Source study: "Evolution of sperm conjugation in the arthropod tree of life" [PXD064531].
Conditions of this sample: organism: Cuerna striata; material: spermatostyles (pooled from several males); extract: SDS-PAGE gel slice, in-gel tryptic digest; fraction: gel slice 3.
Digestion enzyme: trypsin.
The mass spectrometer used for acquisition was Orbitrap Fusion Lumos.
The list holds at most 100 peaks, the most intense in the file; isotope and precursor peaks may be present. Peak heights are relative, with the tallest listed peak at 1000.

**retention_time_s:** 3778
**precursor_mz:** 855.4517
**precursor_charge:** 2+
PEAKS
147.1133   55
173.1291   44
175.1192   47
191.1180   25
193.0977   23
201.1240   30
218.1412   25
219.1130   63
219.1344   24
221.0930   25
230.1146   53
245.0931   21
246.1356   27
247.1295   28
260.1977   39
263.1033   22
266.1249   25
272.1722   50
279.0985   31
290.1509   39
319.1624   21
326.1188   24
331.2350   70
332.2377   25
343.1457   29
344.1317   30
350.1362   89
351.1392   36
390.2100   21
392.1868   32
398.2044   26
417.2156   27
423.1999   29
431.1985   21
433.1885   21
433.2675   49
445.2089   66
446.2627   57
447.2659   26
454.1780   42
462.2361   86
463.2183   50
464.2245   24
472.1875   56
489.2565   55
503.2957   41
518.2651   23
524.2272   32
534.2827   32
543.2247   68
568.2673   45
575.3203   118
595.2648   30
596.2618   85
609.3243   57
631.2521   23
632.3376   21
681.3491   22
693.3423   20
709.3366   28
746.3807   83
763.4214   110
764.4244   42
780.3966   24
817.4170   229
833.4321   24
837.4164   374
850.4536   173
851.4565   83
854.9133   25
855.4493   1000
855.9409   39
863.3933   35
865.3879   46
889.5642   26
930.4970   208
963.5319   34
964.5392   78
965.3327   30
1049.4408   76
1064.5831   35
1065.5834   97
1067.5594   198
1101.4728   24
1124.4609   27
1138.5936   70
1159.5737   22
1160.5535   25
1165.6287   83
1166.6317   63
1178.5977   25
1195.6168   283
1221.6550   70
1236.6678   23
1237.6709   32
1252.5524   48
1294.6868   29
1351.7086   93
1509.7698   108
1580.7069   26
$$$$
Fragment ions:
- a2, 173.1291
- y1, 175.1192
- b2, 201.1240
- GAH internal, 266.1249
- y3, 390.2100
- b5-H2O, 398.2044
- y4, 503.2957
- y9++, 534.2827
- y5, 632.3376
- y6, 746.3807
- b9, 780.3966
- y7, 817.4170
- parent++, 855.4493
- y8, 930.4970
- y9, 1067.5594
- y10, 1138.5936
- y11-NH3, 1178.5977
- y11, 1195.6168
- y12, 1294.6868
- y13, 1351.7086
- y15, 1509.7698
Best match: SLGTGVGAHLANEIQSR
Confidence: secure, 99%
Mods: none
Molecular formula: C71H120N24O25
Calculated monoisotopic mass: 1708.8856 Da
Explained intensity: 41%
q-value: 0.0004
Precursor neutral mass: 1708.889 Da
Specificity: one end was not made by the enzyme
Order not fixed by the main ion series: S1-L2, G3-T4, Q15-S16